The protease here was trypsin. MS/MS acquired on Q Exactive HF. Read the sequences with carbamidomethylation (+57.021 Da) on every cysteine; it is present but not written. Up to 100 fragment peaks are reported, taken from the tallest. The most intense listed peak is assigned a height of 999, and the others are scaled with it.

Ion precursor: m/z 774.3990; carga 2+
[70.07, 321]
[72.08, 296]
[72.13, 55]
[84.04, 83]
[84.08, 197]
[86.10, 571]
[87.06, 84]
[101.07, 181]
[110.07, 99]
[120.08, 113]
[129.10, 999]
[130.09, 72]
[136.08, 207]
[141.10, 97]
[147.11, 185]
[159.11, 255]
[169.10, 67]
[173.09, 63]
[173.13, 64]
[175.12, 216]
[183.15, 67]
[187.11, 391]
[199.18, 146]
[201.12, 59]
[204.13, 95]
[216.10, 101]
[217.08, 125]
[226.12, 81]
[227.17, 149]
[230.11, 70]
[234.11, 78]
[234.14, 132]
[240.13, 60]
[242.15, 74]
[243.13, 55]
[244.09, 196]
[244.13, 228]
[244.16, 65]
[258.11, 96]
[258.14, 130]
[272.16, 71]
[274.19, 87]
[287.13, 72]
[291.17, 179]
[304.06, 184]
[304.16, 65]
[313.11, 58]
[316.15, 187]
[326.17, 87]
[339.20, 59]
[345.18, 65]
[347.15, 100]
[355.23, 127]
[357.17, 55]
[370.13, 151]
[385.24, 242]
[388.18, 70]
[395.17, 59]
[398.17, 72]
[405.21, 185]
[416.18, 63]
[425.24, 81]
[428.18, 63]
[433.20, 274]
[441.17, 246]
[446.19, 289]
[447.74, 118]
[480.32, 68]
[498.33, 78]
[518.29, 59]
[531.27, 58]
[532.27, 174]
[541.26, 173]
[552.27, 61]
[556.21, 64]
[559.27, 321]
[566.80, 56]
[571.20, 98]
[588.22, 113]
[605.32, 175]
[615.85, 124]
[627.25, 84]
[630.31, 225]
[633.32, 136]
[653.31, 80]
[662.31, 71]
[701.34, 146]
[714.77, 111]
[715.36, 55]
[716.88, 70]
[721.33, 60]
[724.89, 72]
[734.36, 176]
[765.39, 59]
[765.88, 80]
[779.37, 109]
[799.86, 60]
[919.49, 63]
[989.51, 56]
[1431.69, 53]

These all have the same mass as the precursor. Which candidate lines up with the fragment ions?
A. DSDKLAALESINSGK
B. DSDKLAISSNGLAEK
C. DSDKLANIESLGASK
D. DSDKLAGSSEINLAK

Candidate A.

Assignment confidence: 99%
Annotation:
m/z 147.11: y1
m/z 204.13: y2
m/z 291.17: y3
m/z 405.21: y4
m/z 518.29: y5
m/z 605.32: y6
m/z 734.36: y7
m/z 615.85: y12^2+
m/z 716.88: y14^2+
m/z 446.19: b4
m/z 559.27: b5
m/z 630.31: b6
m/z 701.34: b7
m/z 129.10: y1-18
m/z 130.09: y1-17
m/z 187.11: y2-17
m/z 388.18: y4-17
m/z 428.18: b4-18
m/z 541.26: b5-18
m/z 531.27: a5
m/z 765.39: prec-18^2+
m/z 765.88: prec-17^2+
m/z 84.04: immonium E-18
m/z 84.08: immonium K-17
m/z 86.10: immonium L/I
m/z 87.06: immonium N
Likely co-fragmented peptide: SVASSDQELTVEER [z=2] - y1 175.12, b3 258.14, y2 304.16, b4 345.18, y3 433.20, y4 532.27, y5 633.32